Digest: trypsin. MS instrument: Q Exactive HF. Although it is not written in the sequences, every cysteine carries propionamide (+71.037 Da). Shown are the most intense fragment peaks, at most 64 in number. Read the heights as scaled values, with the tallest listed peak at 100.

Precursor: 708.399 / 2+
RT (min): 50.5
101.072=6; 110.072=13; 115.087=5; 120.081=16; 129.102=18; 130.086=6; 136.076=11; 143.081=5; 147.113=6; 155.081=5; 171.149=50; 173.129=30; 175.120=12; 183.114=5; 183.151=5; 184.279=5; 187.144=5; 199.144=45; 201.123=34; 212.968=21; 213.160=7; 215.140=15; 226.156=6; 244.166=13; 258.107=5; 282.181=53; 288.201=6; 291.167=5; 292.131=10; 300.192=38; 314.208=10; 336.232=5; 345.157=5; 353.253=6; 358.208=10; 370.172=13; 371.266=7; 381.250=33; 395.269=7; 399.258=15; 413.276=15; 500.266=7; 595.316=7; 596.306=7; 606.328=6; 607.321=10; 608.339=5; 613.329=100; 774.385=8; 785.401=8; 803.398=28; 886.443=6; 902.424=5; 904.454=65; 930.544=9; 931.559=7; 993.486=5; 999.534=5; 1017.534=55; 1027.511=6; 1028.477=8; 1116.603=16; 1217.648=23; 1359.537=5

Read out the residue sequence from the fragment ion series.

Precursor at m/z 708.399 and 2+, hence neutral mass 1414.783 Da.

With water plus a proton (19.018) as the starting point, the y ladder from the C-terminus reads:
y1 147.113: +128.095 = K
y2 244.166: +97.053 = P
y3 358.208: +114.042 = N
y 613.329: +255.121 = an unresolved gap
y 803.398: +190.069 = W(+3.99)
y 904.454: +101.056 = T
y 1017.534: +113.080 = L/I
y 1116.603: +99.069 = V
y 1217.648: +101.045 = T
Subtract the last y ion from the whole peptide (MH+): 198.14 = tentatively V + V

The b series is read from the N-terminus and starts from a proton (1.007):
b2 199.144: +198.137 = tentatively V + V
b3 300.192: +101.048 = T
b4 399.258: +99.066 = V

From these steps alone: [gap 198.137]TVLTW[Trp->Kynurenin][gap 255.121]NPK. Read L as L or I.

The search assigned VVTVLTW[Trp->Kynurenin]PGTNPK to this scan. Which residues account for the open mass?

- VV: calculated 198.137, observed 198.137
- PGT: calculated 255.122, observed 255.121
The peptide's calculated mass is 1414.782 Da.

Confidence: fairly confident, 90%
What each peak is: 129.102: y(1)-H2O; 130.086: y(1)-NH3; 147.113: y(1); 155.081: int. PG; 171.149: a(2); 173.129: int. VT-CO; 183.114: int. VT-H2O; 187.144: int. LT-CO; 199.144: b(2); 201.123: int. VT; 213.160: int. VL; 215.140: int. LT; 226.156: y(2)-H2O; 244.166: y(2); 282.181: b(3)-H2O; 292.131: int. TW[Trp->Kynurenin]; 300.192: b(3); 314.208: int. TVL; 345.157: int. W[Trp->Kynurenin]PG; 358.208: y(3); 370.172: int. PGTN; 371.266: a(4); 381.250: b(4)-H2O; 399.258: b(4); 413.276: int. VTVL; 500.266: y(9)-H2O(2+); 595.316: y(6)-H2O; 596.306: y(6)-NH3; 613.329: y(6); 785.401: y(7)-H2O; 803.398: y(7); 886.443: y(8)-H2O; 904.454: y(8); 999.534: y(9)-H2O; 1017.534: y(9); 1116.603: y(10); 1217.648: y(11)